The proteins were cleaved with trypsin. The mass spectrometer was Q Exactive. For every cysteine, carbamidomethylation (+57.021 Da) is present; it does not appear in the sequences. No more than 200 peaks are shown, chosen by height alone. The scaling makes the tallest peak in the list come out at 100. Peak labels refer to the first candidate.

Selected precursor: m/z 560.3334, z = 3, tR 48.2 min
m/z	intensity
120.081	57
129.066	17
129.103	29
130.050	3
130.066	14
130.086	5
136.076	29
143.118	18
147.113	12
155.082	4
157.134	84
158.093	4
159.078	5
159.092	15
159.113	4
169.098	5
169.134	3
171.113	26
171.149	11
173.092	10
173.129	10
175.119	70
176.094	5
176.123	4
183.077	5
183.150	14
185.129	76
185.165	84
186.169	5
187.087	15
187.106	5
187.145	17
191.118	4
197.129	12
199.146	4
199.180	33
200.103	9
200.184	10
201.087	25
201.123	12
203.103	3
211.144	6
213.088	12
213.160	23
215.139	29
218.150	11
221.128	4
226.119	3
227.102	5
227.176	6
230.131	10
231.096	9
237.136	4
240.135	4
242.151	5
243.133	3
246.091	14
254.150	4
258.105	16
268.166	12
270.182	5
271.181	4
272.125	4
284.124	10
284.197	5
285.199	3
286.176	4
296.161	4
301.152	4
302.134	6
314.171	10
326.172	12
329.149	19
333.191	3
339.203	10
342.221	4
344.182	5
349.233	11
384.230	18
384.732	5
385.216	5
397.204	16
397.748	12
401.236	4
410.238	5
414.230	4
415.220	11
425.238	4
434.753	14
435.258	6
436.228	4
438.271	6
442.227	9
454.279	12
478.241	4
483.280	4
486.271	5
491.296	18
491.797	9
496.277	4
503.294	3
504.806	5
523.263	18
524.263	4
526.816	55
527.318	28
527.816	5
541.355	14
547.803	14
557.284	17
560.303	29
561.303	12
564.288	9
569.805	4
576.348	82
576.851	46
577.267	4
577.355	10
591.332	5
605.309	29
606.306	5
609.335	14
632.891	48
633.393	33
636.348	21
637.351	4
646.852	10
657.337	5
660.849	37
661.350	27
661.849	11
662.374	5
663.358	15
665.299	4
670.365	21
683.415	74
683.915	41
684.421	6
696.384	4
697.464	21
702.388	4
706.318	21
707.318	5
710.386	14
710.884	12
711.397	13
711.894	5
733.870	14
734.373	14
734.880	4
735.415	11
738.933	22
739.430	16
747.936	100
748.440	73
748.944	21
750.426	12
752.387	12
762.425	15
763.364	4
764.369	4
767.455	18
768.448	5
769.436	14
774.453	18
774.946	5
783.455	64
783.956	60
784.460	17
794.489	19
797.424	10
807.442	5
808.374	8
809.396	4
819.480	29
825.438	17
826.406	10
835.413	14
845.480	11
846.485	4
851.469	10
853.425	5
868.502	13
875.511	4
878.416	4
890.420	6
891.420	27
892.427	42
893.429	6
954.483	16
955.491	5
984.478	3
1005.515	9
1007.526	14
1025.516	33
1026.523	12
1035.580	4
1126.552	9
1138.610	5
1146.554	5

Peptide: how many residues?
It contains 15 residues.

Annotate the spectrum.
747.936 (y13 2+), 157.134 (a2), 576.348 (y10 2+), 185.129 (b2), 683.415 (y12 2+), 748.440 (y13 2+ iso1), 175.119 (y1), 783.455 (y14 2+), 783.956 (y14 2+ iso1), 526.816 (y9 2+), 632.891 (y11 2+), 576.851 (y10 2+ iso1), 683.915 (y12 2+ iso1), 633.393 (y11 2+ iso1), 527.318 (y9 2+ iso1), 738.933 (y13-H2O 2+), 748.944 (y13 2+ iso2), 774.453 (y14-H2O 2+), 767.455 (y6), 384.230 (y6 2+), 491.296 (y8 2+), 784.460 (y14 2+ iso2), 397.204 (b4-H2O), 739.430 (y13-H2O 2+ iso1), 434.753 (y7 2+), 541.355 (y4), 868.502 (y7), 326.172 (int. ETL-H2O), 750.426 (y6-NH3), 415.220 (b4), 851.469 (y7-NH3), 577.355 (y10 2+ iso2), 284.124 (int. AET-H2O), 314.171 (b3), 491.797 (y8 2+ iso1), 435.258 (y7 2+ iso1), 684.421 (y12 2+ iso2), 302.134 (int. AET), 774.946 (y14-NH3 2+), 384.732 (y6 2+ iso1), 527.816 (y9 2+ iso2), 284.197 (int. LVA), 344.182 (int. ETL), 176.123 (y1 iso1), 286.176 (a3), 296.161 (b3-H2O), 158.093 (y1-NH3), 271.181 (y4 2+)

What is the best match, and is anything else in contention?
LAETLVAITPEPLRR
Confidence: high
Other candidates: none close

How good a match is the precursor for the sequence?
m/z (calc) = 560.3332; error = +0.4 ppm.

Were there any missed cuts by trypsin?
1 (after R14).

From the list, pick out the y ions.
y1, y4, y6, y7, y8, y9, y10, y11, y12, y13 and y14.